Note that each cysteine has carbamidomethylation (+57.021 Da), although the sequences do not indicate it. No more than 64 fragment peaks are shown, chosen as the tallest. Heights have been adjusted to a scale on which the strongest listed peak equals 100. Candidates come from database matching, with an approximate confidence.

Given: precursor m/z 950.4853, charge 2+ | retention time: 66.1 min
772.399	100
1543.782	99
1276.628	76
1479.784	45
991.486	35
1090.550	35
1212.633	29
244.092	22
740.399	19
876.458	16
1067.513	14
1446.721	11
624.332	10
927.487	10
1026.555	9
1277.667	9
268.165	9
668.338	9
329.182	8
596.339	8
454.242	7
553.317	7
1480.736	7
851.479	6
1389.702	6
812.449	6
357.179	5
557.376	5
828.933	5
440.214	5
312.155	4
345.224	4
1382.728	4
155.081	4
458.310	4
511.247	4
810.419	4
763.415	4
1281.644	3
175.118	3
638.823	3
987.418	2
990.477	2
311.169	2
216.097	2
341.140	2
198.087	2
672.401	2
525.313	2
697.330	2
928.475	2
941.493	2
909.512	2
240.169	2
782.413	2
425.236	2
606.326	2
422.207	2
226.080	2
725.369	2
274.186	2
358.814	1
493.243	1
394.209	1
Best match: GDALPGIWVDGM(+15.99)DVLAVR (0.99)
Theoretical neutral mass: 1898.9560 Da
Explained intensity: 86%
Bond coverage: 14 of 17
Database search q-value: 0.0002
Fragment assignments:
m/z 155.081: internal PG
m/z 175.118: y1
m/z 216.097: a3
m/z 226.080: b3-H2O
m/z 244.092: b3
m/z 268.165: internal LPG
m/z 274.186: y2
m/z 329.182: a4
m/z 345.224: y3
m/z 357.179: b4
m/z 454.242: internal PGIW
m/z 458.310: y4
m/z 493.243: b6-H2O
m/z 511.247: b6
m/z 557.376: y5
m/z 596.339: a7
m/z 606.326: b7-H2O
m/z 624.332: b7
m/z 638.823: y11++
m/z 668.338: internal PGIWVD
m/z 672.401: y6
m/z 740.399: y14-CH4SO++
m/z 772.399: y14++
m/z 782.413: a8
m/z 810.419: b8
m/z 828.933: y15++
m/z 876.458: y8
m/z 927.487: y9-CH4SO
m/z 991.486: y9
m/z 1026.555: y10-CH4SO
m/z 1090.550: y10
m/z 1212.633: y11-CH4SO
m/z 1276.628: y11
m/z 1389.702: y12
m/z 1446.721: y13
m/z 1479.784: y14-CH4SO
m/z 1543.782: y14

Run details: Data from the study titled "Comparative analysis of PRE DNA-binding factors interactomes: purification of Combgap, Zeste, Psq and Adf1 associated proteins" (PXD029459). The sample derives from Drosophila melanogaster. Conditions of this sample: strain: S2 cells; material: nuclear extract; extract: immunoprecipitation eluate. Digestion was done with trypsin. Acquired on Orbitrap Fusion Lumos.